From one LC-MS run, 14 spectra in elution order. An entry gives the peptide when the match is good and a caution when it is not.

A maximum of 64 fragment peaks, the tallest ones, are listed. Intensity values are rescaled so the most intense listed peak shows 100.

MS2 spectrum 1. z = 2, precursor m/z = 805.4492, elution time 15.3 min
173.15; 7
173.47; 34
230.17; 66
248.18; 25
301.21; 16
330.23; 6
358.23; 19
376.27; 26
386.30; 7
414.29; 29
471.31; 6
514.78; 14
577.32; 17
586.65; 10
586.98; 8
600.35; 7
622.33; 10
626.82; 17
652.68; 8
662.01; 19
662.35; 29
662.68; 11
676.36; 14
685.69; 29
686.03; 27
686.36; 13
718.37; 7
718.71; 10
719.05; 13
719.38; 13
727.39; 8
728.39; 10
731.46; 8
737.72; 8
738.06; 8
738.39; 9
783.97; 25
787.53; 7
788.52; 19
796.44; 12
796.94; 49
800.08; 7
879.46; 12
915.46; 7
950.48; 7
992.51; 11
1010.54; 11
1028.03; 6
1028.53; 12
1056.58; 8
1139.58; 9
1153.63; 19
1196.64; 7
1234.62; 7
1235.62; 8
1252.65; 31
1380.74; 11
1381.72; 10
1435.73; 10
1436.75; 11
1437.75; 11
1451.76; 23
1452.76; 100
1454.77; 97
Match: [TMT6plex]-QLEQENLQK[TMT6plex] plus a sodium ion in place of a proton (+21.982 Da), site not determined
Match confidence: tentative, 55%
Assignments:
* 230.17 = tag ion
* 796.94 = parent-17(2+)
* 376.27 = y1
* 358.23 = b1
* 796.44 = parent-18(2+)
* 1010.54 = y6
* 1139.58 = y7
* 731.46 = y4
* 600.35 = b3
* 1234.62 = b8
* 471.31 = b2
* 330.23 = a1

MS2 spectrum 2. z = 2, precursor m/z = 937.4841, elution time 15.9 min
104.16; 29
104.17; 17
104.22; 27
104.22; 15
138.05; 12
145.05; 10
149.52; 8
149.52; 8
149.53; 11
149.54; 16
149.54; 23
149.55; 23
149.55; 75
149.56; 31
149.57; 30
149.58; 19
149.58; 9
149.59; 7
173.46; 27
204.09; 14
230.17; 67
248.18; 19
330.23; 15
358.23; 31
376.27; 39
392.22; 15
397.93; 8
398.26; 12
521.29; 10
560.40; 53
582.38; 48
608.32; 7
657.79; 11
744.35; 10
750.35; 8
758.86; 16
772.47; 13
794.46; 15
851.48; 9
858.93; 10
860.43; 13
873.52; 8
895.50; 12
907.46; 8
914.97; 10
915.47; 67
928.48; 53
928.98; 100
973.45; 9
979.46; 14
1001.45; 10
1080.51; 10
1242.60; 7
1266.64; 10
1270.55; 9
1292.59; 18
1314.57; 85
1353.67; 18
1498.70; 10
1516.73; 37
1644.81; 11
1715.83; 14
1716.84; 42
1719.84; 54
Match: [TMT6plex]-QYSNQETPDALK[TMT6plex], carrying a sodium ion in place of a proton (+21.982 Da) at an undetermined site
Match confidence: fairly confident, 90%
Source protein: Elongation factor 1-gamma-like protein (CTHT_0067860, G0SGX0); Protein positions: 273-284; Protein's organism: Chaetomium thermophilum
Assignments:
* 928.98 = parent-17(2+)
* 1314.57 = b9
* 230.17 = tag ion
* 928.48 = parent-18(2+)
* 560.40 = y3
* 376.27 = y1
* 1516.73 = y11
* 358.23 = b1
* 1353.67 = y10
* 330.23 = a1
* 794.46 = y5
* 979.46 = b6
* 895.50 = y6
* 521.29 = b2
* 1498.70 = b11
* 1080.51 = b7
* 1266.64 = y9
* 750.35 = y11-17(2+)
* 608.32 = b3

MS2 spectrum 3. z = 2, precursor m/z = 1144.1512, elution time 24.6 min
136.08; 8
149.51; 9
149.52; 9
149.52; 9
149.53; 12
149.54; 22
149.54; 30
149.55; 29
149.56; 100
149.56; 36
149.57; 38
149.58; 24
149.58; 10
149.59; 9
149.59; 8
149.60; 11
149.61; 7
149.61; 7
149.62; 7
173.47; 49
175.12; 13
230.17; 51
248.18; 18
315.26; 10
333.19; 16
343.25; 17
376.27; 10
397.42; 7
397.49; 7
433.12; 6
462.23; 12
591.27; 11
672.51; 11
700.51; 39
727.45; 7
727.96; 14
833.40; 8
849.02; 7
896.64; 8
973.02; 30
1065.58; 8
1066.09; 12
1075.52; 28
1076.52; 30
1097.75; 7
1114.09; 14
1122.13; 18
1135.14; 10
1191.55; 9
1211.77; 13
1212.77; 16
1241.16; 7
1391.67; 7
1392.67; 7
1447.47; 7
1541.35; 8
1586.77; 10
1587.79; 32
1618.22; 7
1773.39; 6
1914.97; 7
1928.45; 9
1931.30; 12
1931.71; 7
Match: [TMT6plex]-IK[TMT6plex]PVTVDLELEEEGTR as its M+1 isotope
Match confidence: confident, 99%
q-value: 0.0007; Source protein: Septin-type G domain-containing protein (CTHT_0011000, G0S0R8); Protein positions: 64-79; Protein's organism: Chaetomium thermophilum; Stretches of unproven order: P3-V4, T5-D7, L8-E9, L10-E11, G14-T15
Assignments:
* 230.17 = tag ion
* 700.51 = b2
* 1587.79 = y14+i
* 1076.52 = y9+i
* 1075.52 = y9
* 343.25 = b1
* 333.19 = y3
* 1212.77 = b7+i
* 727.96 = b9(2+)+i
* 1211.77 = b7
* 175.12 = y1
* 462.23 = y4
* 591.27 = y5
* 672.51 = a2
* 315.26 = a1
* 1586.77 = y14
* 1135.14 = parent-17(2+)
* 896.64 = b4
* 833.40 = y7
* 727.45 = b9(2+)

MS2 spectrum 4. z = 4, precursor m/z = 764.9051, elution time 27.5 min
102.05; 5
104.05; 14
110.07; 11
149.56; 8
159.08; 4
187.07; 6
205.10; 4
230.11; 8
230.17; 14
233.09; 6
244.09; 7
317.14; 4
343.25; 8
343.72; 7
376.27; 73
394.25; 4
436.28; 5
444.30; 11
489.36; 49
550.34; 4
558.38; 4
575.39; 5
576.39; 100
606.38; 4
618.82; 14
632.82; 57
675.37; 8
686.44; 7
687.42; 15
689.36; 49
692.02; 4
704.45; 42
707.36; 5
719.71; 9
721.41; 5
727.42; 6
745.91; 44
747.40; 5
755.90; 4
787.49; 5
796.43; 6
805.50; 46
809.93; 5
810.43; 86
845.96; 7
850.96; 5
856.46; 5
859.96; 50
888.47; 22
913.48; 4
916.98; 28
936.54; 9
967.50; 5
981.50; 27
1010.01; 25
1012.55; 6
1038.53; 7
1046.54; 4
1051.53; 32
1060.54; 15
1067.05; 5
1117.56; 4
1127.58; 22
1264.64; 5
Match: [TMT6plex]-LTPGEEGVDHIIEVGGEGTMTQSLK[TMT6plex] as its M+1 isotope
Match confidence: confident, 99%
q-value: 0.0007; Source protein: Alcohol dehydrogenase-like protein (CTHT_0049370, G0SB93); Protein positions: 231-255; Protein's organism: Chaetomium thermophilum; Stretches of unproven order: P3-E5
Assignments:
* 576.39 = y3
* 810.43 = b13(2+)
* 376.27 = y1
* 632.82 = b10(2+)
* 859.96 = b14(2+)
* 489.36 = y2
* 689.36 = b11(2+)
* 805.50 = y5
* 745.91 = b12(2+)
* 704.45 = y4
* 1051.53 = b19-18(2+)
* 916.98 = b16(2+)
* 981.50 = b17(2+)
* 1010.01 = b18(2+)
* 888.47 = b15(2+)
* 1127.58 = b9
* 1060.54 = b19(2+)
* 687.42 = y4-17
* 104.05 = Imm-M
* 230.17 = tag ion
* 444.30 = b2
* 110.07 = Imm-H
* 936.54 = y6
* 230.11 = internal TQ
* 343.25 = b1
* 343.72 = y4-18(2+)
* 686.44 = y4-18
* 244.09 = internal GGE
* 727.42 = b5
* 1012.55 = b8
* 187.07 = internal GE
* 233.09 = internal TM
* 102.05 = Imm-E
* 787.49 = y5-18
* 856.46 = b6
* 850.96 = b14-18(2+)
* 1264.64 = b10
* 558.38 = y3-18
* 205.10 = internal TM-28
* 913.48 = b7
* 394.25 = y5-18(2+)
* 317.14 = internal TQS
* 159.08 = internal GT

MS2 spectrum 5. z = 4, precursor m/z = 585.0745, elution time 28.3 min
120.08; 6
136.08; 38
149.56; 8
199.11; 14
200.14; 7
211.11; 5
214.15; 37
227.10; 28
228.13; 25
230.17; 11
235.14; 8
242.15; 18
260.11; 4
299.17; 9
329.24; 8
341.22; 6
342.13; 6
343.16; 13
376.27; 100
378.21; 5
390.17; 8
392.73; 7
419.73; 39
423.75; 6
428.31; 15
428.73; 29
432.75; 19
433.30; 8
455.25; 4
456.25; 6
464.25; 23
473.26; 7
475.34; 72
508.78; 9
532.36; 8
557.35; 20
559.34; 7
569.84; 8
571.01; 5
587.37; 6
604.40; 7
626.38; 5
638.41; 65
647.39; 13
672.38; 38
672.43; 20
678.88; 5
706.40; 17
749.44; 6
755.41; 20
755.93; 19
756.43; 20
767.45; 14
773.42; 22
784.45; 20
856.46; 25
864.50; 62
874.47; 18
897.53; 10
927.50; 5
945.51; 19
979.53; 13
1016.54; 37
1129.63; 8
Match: [TMT6plex]-VVEDTTAAINLDPEYVK[TMT6plex] as its M+2 isotope
Match confidence: confident, 98%
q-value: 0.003; Source protein: Mitochondrial import receptor subunit-like protein (CTHT_0062880, G0SE88); Protein positions: 183-199; Protein's organism: Chaetomium thermophilum; Stretches of unproven order: N10-L11
Assignments:
* 376.27 = y1
* 475.34 = y2
* 638.41 = y3
* 864.50 = y5
* 136.08 = Imm-Y
* 672.38 = b4
* 1016.54 = b8
* 227.10 = internal PE
* 228.13 = internal IN
* 856.46 = b6-18
* 773.42 = b5
* 755.41 = b5-18
* 557.35 = b3
* 432.75 = y5(2+)
* 945.51 = b7
* 874.47 = b6
* 428.31 = b2
* 767.45 = y4
* 199.11 = internal PE-28
* 979.53 = y6
* 343.16 = internal NLD
* 230.17 = tag ion
* 299.17 = internal AIN
* 329.24 = b1
* 1129.63 = b9
* 390.17 = internal PEY
* 200.14 = internal IN-28
* 456.25 = internal INLD
* 749.44 = y4-18
* 423.75 = y5-18(2+)
* 341.22 = internal INL
* 342.13 = internal DPE
* 927.50 = b7-18

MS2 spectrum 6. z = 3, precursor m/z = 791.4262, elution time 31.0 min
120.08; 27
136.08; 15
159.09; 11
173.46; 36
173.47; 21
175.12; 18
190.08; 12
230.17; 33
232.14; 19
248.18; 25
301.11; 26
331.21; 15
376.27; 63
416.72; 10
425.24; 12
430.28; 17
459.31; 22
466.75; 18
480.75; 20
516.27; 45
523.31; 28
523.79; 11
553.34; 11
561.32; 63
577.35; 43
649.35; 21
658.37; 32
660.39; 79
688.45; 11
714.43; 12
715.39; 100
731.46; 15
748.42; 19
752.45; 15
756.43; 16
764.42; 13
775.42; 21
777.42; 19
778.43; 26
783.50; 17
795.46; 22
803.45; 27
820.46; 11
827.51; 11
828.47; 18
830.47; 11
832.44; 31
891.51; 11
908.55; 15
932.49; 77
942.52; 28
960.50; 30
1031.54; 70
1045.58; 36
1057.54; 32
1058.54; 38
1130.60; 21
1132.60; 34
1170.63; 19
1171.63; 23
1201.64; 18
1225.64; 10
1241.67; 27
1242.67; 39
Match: [TMT6plex]-TVMVN[Deamidated]GQAVALDNLGPMVVGR as its M+1 isotope
Match confidence: fairly confident, 90%
Source protein: Uncharacterized protein (CTHT_0007020, G0RYK5); Protein positions: 150-170; Protein's organism: Chaetomium thermophilum; Stretches of unproven order: T1-V2, P16-V18
Assignments:
* 715.39 = y7
* 660.39 = b4
* 1031.54 = b8
* 561.32 = b3
* 1242.67 = y12+i
* 1058.54 = y10+i
* 230.17 = tag ion
* 1057.54 = y10
* 658.37 = y6
* 832.44 = b6
* 960.50 = b7
* 942.52 = y9
* 1241.67 = y12
* 301.11 = internal N[Deamidated]GQ
* 1171.63 = y11+i
* 1130.60 = b9
* 775.42 = b5
* 232.14 = y2
* 1170.63 = y11
* 175.12 = y1
* 1201.64 = b10
* 828.47 = y8
* 430.28 = b2
* 331.21 = y3

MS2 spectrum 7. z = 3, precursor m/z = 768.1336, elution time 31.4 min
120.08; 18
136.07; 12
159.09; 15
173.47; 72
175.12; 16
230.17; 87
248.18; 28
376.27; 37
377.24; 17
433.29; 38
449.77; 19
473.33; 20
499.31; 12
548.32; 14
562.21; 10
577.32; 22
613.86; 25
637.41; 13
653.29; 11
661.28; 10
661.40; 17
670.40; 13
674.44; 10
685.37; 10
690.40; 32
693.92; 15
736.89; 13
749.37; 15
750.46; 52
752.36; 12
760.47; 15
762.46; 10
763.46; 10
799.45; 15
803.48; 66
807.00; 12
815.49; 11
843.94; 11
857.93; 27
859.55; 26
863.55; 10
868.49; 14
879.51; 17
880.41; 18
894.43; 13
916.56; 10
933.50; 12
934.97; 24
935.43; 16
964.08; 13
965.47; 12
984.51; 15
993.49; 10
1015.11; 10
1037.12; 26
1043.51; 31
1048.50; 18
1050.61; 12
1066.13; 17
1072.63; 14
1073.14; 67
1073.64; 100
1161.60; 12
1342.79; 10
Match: [TMT6plex]-FAELLPEK[TMT6plex]IE[Carbamidomethyl]QIK[TMT6plex]
Match confidence: doubtful, 25%
Assignments:
* 230.17 = tag ion
* 803.48 = b5
* 750.46 = b9(2+)
* 376.27 = y1
* 690.40 = b4
* 577.32 = b3
* 120.08 = Imm-F
* 377.24 = b1
* 693.92 = b8(2+)
* 637.41 = y6(2+)
* 807.00 = y9(2+)
* 863.55 = y10(2+)
* 762.46 = parent-17(3+)
* 916.56 = y5

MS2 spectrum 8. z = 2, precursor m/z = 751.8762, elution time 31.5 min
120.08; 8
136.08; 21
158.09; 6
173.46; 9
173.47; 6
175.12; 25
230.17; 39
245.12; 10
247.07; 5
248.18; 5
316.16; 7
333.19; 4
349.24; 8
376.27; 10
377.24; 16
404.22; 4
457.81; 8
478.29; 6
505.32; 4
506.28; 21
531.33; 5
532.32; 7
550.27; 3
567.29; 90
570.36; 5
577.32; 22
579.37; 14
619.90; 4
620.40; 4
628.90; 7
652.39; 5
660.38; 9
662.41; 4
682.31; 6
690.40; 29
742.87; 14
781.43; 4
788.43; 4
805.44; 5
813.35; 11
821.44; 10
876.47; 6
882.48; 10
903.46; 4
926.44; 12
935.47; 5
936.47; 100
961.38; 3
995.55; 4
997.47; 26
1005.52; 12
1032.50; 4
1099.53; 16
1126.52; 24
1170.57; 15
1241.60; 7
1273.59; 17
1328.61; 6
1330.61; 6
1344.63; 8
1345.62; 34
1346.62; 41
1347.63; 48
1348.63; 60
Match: [TMT6plex]-FEALMDYAASR
Match confidence: confident, 99%
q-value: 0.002; Source protein: Citrate synthase (CTHT_0010810, G0S0Q0); Protein positions: 364-374; Protein's organism: Chaetomium thermophilum; Stretches of unproven order: none
Assignments:
* 936.47 = b6
* 567.29 = y5
* 230.17 = tag ion
* 690.40 = b4
* 997.47 = y9
* 175.12 = y1
* 1126.52 = y10
* 577.32 = b3
* 506.28 = b2
* 136.08 = Imm-Y
* 377.24 = b1
* 1099.53 = b7
* 1170.57 = b8
* 742.87 = parent-18(2+)
* 926.44 = y8
* 813.35 = y7
* 245.12 = y2-17
* 821.44 = b5
* 349.24 = a1
* 120.08 = Imm-F
* 316.16 = y3-17
* 1241.60 = b9
* 478.29 = a2
* 158.09 = y1-17
* 682.31 = y6
* 247.07 = internal MD
* 404.22 = y4
* 662.41 = a4
* 333.19 = y3

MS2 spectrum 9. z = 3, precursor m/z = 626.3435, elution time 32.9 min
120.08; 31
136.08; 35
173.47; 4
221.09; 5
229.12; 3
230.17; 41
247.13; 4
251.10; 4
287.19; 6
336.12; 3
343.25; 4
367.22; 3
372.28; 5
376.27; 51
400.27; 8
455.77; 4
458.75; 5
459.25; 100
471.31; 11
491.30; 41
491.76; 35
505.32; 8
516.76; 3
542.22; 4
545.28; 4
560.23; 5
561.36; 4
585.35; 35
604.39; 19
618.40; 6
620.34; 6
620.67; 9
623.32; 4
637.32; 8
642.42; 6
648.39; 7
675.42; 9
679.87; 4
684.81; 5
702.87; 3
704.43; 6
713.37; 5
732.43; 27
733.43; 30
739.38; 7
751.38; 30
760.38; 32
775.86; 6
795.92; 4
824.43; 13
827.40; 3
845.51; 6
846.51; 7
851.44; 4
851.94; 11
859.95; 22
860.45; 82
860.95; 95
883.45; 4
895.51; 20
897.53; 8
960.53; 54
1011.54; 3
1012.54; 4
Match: [TMT6plex]-GLANFLDYGAIDK[TMT6plex] plus a sodium ion in place of a proton (+21.982 Da), site not determined
Match confidence: fairly confident, 90%
Source protein: Elongation factor Tu (CTHT_0065730, G0SGB5); Protein positions: 82-94; Protein's organism: Chaetomium thermophilum
Assignments:
* 376.27 = y1
* 230.17 = tag ion
* 491.30 = y2
* 585.35 = b4
* 136.08 = Imm-Y
* 120.08 = Imm-F
* 732.43 = b5
* 895.51 = y6
* 604.39 = y3
* 471.31 = b3
* 620.67 = parent-17(3+)
* 675.42 = y4
* 400.27 = b2
* 739.38 = y11(2+)
* 704.43 = a5
* 845.51 = b6
* 620.34 = parent-18(3+)
* 287.19 = b1
* 372.28 = a2
* 795.92 = y12(2+)
* 516.76 = y7(2+)

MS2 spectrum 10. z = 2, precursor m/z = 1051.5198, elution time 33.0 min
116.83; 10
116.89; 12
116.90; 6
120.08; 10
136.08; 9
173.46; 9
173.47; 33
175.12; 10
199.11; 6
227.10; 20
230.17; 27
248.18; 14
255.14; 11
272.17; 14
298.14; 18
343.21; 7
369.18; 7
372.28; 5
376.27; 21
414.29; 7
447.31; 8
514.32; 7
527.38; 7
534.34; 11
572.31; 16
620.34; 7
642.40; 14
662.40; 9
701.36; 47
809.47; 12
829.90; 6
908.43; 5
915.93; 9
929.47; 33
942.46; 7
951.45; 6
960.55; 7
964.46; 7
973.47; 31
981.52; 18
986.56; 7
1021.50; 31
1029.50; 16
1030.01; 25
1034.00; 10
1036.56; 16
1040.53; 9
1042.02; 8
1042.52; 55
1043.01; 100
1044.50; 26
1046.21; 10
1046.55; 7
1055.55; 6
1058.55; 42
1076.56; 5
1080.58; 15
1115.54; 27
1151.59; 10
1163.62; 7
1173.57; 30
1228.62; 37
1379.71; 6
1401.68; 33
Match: [TMT6plex]-GIGGIFFDDLDEQTAPR plus a sodium ion in place of a proton (+21.982 Da), site not determined
Match confidence: fairly confident, 90%
Source protein: coproporphyrinogen oxidase (CTHT_0005000, G0RY10); Protein positions: 215-231; Protein's organism: Chaetomium thermophilum
Assignments:
* 1043.01 = parent-17(2+)
* 1042.52 = parent-18(2+)
* 701.36 = y6
* 1058.55 = b8
* 1401.68 = b11
* 929.47 = y8
* 1173.57 = b9
* 230.17 = tag ion
* 1044.50 = y9
* 572.31 = y5
* 272.17 = y2
* 255.14 = y2-17
* 175.12 = y1
* 120.08 = Imm-F
* 1040.53 = b8-18
* 514.32 = b4
* 343.21 = y3
* 372.28 = a2
* 908.43 = y16(2+)

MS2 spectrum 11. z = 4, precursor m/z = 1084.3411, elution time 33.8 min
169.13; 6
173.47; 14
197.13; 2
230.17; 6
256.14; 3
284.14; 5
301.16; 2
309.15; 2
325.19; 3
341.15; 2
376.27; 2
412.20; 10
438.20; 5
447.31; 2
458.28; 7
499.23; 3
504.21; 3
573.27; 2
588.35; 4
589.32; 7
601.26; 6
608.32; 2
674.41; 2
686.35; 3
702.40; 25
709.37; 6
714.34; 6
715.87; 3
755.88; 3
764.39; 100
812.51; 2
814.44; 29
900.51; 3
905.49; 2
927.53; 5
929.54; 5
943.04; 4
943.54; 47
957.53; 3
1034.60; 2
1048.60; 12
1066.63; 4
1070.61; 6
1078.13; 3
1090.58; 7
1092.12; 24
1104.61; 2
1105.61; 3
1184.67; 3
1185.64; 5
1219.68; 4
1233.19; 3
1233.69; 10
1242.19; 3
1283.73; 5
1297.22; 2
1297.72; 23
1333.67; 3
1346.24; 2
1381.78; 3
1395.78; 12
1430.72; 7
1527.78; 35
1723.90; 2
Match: [TMT6plex]-IDMLPTGLDETIK[TMT6plex]PLSPW[Oxidation]QPVPPNEYIPEAQTLR as its M+1 isotope
Match confidence: leaning, 80%
Close rivals: [TMT6plex]-IDMLPTGLDETIK[TMT6plex]PLSPWQP[Oxidation]VPPNEYIPEAQTLR as its M+1 isotope (doubtful, 5%)
Too few site-determining ions to place the modification firmly.
Source protein: Amine oxidase (CTHT_0016800, G0S2D0); Protein positions: 224-257; Protein's organism: Chaetomium thermophilum
Assignments, taking the likeliest candidate:
* 764.39 = y13(2+)
* 943.54 = b13(2+)
* 1527.78 = y13
* 814.44 = y7
* 702.40 = b4
* 1092.12 = b16(2+)
* 1048.60 = b15(2+)
* 589.32 = b3
* 1090.58 = y9
* 458.28 = b2
* 1430.72 = y12
* 714.34 = internal PPNEYI
* 1070.61 = b8
* 601.26 = internal PPNEY
* 230.17 = tag ion
* 169.13 = internal PV-28
* 1185.64 = b9
* 438.20 = internal PPNE
* 927.53 = y8
* 588.35 = y5
* 900.51 = b6
* 957.53 = b7
* 755.88 = y13-17(2+)
* 715.87 = y12(2+)
* 1333.67 = y11
* 504.21 = internal PNEY
* 325.19 = internal QPV
* 1723.90 = y15
* 341.15 = internal PNE
* 674.41 = a4
* 309.15 = internal PPN
* 197.13 = internal PV

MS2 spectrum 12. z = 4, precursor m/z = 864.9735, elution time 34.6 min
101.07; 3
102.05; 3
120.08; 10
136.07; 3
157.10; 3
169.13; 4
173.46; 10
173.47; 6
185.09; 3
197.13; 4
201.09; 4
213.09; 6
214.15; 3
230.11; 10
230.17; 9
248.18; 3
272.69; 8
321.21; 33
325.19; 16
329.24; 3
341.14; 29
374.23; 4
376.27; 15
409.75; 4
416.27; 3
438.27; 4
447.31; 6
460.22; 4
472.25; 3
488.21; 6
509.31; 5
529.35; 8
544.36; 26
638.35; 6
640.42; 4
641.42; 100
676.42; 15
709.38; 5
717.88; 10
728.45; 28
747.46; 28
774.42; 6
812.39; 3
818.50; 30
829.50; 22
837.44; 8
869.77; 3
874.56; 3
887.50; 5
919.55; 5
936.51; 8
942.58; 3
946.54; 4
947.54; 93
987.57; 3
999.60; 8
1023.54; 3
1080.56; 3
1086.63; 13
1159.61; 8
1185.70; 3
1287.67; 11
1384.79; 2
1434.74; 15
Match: [TMT6plex]-VSIFAAEPDQFPVQLAEAQVSGLTSPPAK[TMT6plex] as its M+1 isotope
Match confidence: confident, 98%
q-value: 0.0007; Source protein: Probable acetate kinase (CTHT_0010030, G0S0H4); Protein positions: 17-45; Protein's organism: Chaetomium thermophilum; Stretches of unproven order: P8-D9, P12-E17, A18-Q19
Assignments:
* 641.42 = y4
* 947.54 = b7
* 321.21 = y4(2+)
* 818.50 = b6
* 341.14 = internal PDQ
* 728.45 = y5
* 747.46 = b5
* 544.36 = y3
* 829.50 = y6
* 325.19 = internal PVQ
* 676.42 = b4
* 1434.74 = b11
* 376.27 = y1
* 1086.63 = y9
* 1287.67 = b10
* 120.08 = Imm-F
* 230.17 = tag ion
* 272.69 = y3(2+)
* 529.35 = b3
* 1159.61 = b9
* 999.60 = y8
* 447.31 = y2
* 213.09 = internal PD
* 638.35 = internal PVQLAE
* 488.21 = internal PDQF
* 919.55 = a7
* 509.31 = internal PVQLA
* 169.13 = internal PV-28
* 197.13 = internal PV
* 201.09 = internal AE
* 438.27 = internal PVQL
* 416.27 = b2
* 942.58 = y7
* 1185.70 = y10
* 329.24 = b1
* 102.05 = Imm-E
* 185.09 = internal SP
* 472.25 = internal QFPV
* 101.07 = Imm-Q
* 157.10 = internal SP-28
* 1384.79 = y12

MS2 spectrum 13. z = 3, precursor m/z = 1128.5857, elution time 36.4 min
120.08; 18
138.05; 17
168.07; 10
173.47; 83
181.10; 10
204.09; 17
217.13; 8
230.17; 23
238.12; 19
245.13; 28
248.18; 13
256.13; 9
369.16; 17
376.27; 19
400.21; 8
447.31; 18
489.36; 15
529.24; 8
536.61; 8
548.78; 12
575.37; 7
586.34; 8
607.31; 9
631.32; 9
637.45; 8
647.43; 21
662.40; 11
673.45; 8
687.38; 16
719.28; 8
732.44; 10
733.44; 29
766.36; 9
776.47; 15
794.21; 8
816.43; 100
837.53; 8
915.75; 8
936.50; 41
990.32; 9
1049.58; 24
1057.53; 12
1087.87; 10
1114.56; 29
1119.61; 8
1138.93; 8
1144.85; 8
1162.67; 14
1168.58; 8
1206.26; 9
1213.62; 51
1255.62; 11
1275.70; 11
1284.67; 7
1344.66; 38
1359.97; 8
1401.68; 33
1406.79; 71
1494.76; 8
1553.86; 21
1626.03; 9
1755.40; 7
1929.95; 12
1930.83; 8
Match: [TMT6plex]-QVETEPGSGVMGPTMVFPFLIC[Carbamidomethyl]EGTK[TMT6plex]L as its M+1 isotope
Match confidence: confident, 99%
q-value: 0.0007; Source protein: S-adenosyl-L-methionine-dependent methyltransferase (CTHT_0037410, G0S7Y2); Protein positions: 215-241; Protein's organism: Chaetomium thermophilum; Stretches of unproven order: Q1-E3, P6-S8, P13-V16, P18-F19, G24-T25, K26-L27
Assignments:
* 816.43 = b5
* 1406.79 = y10
* 1213.62 = b10
* 936.50 = y6
* 1344.66 = b11
* 1401.68 = b12
* 1114.56 = b9
* 245.13 = internal FP
* 1049.58 = y7
* 230.17 = tag ion
* 1553.86 = y11
* 647.43 = y4
* 238.12 = internal GPT-18
* 120.08 = Imm-F
* 687.38 = b4
* 776.47 = y5
* 489.36 = y2
* 1162.67 = y8
* 1057.53 = b8
* 256.13 = internal GPT
* 631.32 = internal PFLIC[Carbamidomethyl]
* 529.24 = internal PGSGVM
* 217.13 = internal FP-28
* 586.34 = b3

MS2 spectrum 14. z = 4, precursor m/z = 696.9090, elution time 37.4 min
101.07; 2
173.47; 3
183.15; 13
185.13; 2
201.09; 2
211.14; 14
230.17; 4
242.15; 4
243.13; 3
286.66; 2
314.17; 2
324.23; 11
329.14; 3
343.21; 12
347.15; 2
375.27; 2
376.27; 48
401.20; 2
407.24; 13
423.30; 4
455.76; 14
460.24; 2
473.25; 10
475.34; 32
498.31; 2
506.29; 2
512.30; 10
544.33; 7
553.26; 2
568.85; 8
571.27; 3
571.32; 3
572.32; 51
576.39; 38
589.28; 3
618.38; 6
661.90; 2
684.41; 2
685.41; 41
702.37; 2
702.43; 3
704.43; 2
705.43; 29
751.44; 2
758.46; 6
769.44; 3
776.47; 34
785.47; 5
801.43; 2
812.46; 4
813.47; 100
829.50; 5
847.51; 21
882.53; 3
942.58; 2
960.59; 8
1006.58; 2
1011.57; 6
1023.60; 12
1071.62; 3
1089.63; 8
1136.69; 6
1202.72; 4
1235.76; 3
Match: [TMT6plex]-ENVLQPLLVSTSAIELAAETVK[TMT6plex] as its M+1 isotope
Match confidence: confident, 99%
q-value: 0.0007; Source protein: T-complex protein 1 subunit delta (CTHT_0054460, G0SBR0); Protein positions: 524-545; Protein's organism: Chaetomium thermophilum; Stretches of unproven order: E1-N2, P6-L7, S10-A13
Assignments:
* 813.47 = b5
* 572.32 = b3
* 376.27 = y1
* 685.41 = b4
* 576.39 = y3
* 776.47 = y5
* 475.34 = y2
* 705.43 = y4
* 847.51 = y6
* 211.14 = internal PL
* 183.15 = internal PL-28
* 1023.60 = b7
* 324.23 = internal PLL
* 473.25 = b2
* 1089.63 = y8
* 960.59 = y7
* 544.33 = a3
* 758.46 = y5-18
* 1136.69 = b8
* 785.47 = a5
* 829.50 = y6-18
* 242.15 = internal LQ
* 423.30 = internal PLLV
* 230.17 = tag ion
* 1202.72 = y9
* 243.13 = internal IE
* 1235.76 = b9
* 1071.62 = y8-18
* 101.07 = Imm-Q
* 314.17 = internal AIE
* 347.15 = internal STSA
* 942.58 = y7-18
* 401.20 = internal SAIE
* 201.09 = internal AE
* 1006.58 = b7-17
* 185.13 = internal AI

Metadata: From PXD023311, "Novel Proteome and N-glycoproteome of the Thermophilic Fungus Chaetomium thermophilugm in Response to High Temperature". Organism of origin: Thermochaetoides thermophila. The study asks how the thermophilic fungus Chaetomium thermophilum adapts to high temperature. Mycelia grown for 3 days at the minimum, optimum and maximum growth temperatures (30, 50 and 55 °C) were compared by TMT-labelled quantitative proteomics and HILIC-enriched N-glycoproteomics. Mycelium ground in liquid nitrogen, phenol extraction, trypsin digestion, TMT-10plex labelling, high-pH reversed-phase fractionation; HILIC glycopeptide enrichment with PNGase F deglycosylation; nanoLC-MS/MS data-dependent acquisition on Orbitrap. Sample conditions: strain: CGMCC 3.17990; material: mycelium; medium: CCM medium; time: 3 days growth; temperature: 30, 50 and 55 °C mixed in one TMT set; fraction: 10. Proteins were digested with trypsin. Measured on Q Exactive Plus (HCD).